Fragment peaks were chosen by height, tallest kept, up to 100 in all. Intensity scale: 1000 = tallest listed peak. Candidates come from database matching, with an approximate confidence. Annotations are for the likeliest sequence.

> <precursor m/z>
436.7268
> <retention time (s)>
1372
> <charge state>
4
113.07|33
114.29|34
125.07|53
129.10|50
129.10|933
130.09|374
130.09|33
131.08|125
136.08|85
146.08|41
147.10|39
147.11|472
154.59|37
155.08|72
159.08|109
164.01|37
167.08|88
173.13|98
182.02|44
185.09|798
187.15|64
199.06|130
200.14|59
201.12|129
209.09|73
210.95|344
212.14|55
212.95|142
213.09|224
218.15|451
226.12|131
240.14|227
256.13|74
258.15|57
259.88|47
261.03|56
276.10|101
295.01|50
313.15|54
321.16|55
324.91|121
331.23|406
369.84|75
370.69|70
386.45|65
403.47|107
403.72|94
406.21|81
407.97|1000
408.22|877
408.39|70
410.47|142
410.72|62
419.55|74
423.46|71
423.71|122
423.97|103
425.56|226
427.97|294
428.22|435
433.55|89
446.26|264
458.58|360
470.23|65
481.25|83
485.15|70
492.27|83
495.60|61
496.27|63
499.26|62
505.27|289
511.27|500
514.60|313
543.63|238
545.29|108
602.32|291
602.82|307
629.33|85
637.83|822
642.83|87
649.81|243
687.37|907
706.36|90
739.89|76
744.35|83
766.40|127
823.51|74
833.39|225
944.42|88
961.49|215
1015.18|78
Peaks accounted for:
y15++++ 407.97
y1-H2O 129.10
y12++ 687.37
y15++++ isotope 408.22
y11++ 637.83
a2 185.09
y14+++ 511.27
y1 147.11
y2 218.15
y3 331.23
y1-NH3 130.09
y12+++ 458.58
y10++ isotope 602.82
y10++ 602.32
y4 446.26
b12++ 649.81
y15+++ 543.63
internal KE-H2O 240.14
y11+++ 425.56
y7 833.39
b2 213.09
y8 961.49
y2-NH3 201.12
y14++ 766.40
internal GT-CO 131.08
internal GT 159.08
y9++ 545.29
b12+++ 433.55
y11-NH3++ 629.33
y8++ 481.25
y13+++ 492.27
internal PGT 256.13
internal PG 155.08
b5 470.23
y2-H2O 200.14
internal KE 258.15
Peptide matches:
#1 DPGTVANKKEEEDLAK [99%]
Error: +5.4 ppm
Explained intensity: 68%
Observed mass: 1742.878 Da
Order not fixed by the main ion series: none

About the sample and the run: Source species: Homo sapiens. Protease used: trypsin. Fragmented using HCD.